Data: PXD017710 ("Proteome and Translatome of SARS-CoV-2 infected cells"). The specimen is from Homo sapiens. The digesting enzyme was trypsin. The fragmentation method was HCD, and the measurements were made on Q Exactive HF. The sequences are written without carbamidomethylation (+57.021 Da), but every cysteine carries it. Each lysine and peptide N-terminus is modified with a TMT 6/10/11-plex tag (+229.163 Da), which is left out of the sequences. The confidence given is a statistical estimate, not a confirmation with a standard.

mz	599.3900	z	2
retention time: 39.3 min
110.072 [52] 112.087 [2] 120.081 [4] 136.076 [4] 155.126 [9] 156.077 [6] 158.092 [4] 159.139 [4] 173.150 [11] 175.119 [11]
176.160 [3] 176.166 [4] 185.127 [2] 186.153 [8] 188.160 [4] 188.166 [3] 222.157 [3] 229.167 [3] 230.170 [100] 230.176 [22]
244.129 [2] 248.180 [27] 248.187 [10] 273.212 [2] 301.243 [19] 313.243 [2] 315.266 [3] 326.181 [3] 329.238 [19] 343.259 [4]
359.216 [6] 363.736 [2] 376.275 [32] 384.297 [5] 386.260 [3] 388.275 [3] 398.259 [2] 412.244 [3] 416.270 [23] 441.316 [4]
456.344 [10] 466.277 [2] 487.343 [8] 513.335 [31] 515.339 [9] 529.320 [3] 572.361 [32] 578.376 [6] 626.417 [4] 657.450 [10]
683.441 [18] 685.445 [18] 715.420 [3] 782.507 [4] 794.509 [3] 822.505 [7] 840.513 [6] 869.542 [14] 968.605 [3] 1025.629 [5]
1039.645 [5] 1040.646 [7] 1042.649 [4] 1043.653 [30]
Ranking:
* VSVGIHK, probability 0.99
Elemental formula: C49[13C]8H98N12[15N]2O13 | Calculated monoisotopic mass: 1196.7647 Da | Precursor error: +0.6 ppm | Matched intensity: 61% | Bond coverage: 6 of 6 | Source protein: Ribonucleoside-diphosphate reductase large subunit (RRM1, P23921) | Residues: 174-180 | Precursor neutral mass: 1196.765 Da
Interpreted peaks: {"y1": 376.275, "y2": 513.335, "y3": 626.417, "y4": 683.441, "y5": 782.507, "y6": 869.542, "b1": 329.238, "b2": 416.270, "b3": 515.339, "b4": 572.361, "b5": 685.445, "b6": 822.505, "b2-H2O": 398.259, "a1": 301.243, "a2": 388.275, "a3": 487.343, "a5": 657.450, "a6": 794.509, "internal-SVG": 244.129, "H immonium": 110.072, "intact tag": 230.170}